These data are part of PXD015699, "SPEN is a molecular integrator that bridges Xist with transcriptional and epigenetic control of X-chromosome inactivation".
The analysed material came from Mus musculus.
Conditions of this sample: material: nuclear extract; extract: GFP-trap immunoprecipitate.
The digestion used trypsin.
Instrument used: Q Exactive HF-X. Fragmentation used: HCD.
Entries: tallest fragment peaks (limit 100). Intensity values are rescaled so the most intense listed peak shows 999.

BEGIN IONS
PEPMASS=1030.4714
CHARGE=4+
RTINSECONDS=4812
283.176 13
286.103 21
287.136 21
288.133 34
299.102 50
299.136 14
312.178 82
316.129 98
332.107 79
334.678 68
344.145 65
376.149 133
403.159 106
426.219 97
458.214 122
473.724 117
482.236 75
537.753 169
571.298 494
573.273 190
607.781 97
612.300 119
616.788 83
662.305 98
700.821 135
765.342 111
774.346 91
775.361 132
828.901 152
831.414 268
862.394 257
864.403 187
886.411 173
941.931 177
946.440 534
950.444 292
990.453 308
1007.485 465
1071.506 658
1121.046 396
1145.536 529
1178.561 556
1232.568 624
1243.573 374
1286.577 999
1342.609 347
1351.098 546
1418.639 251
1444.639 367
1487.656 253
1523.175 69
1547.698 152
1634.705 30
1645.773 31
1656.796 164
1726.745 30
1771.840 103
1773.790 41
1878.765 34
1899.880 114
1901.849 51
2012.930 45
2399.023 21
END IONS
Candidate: WRDLPYDQASWESEDVEIQDYDLFKQSYWNHR 0.98
PTMs: none | Calculated monoisotopic mass: 4117.8507 Da | Error: +1.4 ppm | Intensity explained: 85% | Bonds covered: 24 of 31 | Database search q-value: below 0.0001 | From protein: Chromodomain-helicase-DNA-binding protein 4 (Chd4, Q6PDQ2) | Order not shown by the fragments: W1-D3, Y21-K25, H31-R32
Fragment annotation: 1286.58 y20^2; 1071.51 y16^2; 1232.57 b10; 1178.56 y18^2; 1351.10 y21^2; 946.44 b7; 1145.54 b9; 571.30 b4; 1121.05 y17^2; 1342.61 y21-17^2; 990.45 y7; 950.44 y14^2; 831.41 b6; 862.39 y6; 1487.66 y23^2; 1418.64 b11; 573.27 b9^2; 941.93 y14-17^2; 886.41 y13^2; 537.75 b8^2; 1656.80 y12; 1547.70 b12; 828.90 y12^2; 700.82 b11-18^2; 376.15 int PYD; 775.36 y5; 458.21 b3; 612.30 y4; 473.72 b7^2; 1899.88 y14; 765.34 b12-18^2; 403.16 int SWE; 1771.84 y13; 316.13 int WE; 607.78 b10-18^2; 426.22 y3; 774.35 b12^2; 616.79 b10^2; 312.18 y2; 332.11 int SED; 1523.18 y24^2; 334.68 b5^2; 344.15 int EDV; 2012.93 y15; 1878.77 b15; 288.13 y6^3; 1634.71 b13; 287.14 int QAS